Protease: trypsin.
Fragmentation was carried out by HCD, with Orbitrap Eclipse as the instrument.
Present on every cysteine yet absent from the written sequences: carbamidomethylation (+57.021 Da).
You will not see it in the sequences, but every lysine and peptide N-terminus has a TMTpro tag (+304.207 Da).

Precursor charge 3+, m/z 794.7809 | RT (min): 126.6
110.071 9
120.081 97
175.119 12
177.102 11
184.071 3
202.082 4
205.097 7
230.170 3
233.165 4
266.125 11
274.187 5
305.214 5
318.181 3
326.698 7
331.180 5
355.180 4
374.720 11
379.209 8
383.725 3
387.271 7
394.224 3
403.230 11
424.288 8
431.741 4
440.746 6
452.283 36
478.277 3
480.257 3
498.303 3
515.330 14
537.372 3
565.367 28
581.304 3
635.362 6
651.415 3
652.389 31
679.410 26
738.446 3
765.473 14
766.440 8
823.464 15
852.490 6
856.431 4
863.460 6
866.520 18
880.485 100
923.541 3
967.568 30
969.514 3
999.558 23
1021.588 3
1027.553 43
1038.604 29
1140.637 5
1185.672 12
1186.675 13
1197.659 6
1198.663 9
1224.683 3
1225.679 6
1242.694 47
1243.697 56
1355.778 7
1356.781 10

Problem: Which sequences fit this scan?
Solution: FLNSGGFIGFATTIHQIVR (very strong)

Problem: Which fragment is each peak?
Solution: imm(H) (110.071); imm(F) (120.081); y1 (175.119); GF-CO internal (177.102); NS-H2O internal (184.071); NS internal (202.082); GF internal (205.097); HQ internal (266.125); y2 (274.187); whole tag (305.214); y5-NH3 2+ (318.181); y5 2+ (326.698); IHQ internal (379.209); y3 (387.271); a1 (424.288); b1 (452.283); HQIV internal (478.277); TIHQ internal (480.257); y4-NH3 (498.303); y4 (515.330); a2 (537.372); b2 (565.367); y5-NH3 (635.362); a3 (651.415); y5 (652.389); b3 (679.410); a4 (738.446); y6 (765.473); b4 (766.440); b5 (823.464); a6 (852.490); b6-NH3 (863.460); y7 (866.520); b6 (880.485); y8 (967.568); a7 (999.558); y9-NH3 (1021.588); b7 (1027.553); y9 (1038.604); b8 (1140.637); y10 (1185.672); y10 iso1 (1186.675); b9 (1197.659); y11-H2O (1224.683); y11-NH3 (1225.679); y11 (1242.694); y11 iso1 (1243.697); y12 (1355.778); y12 iso1 (1356.781)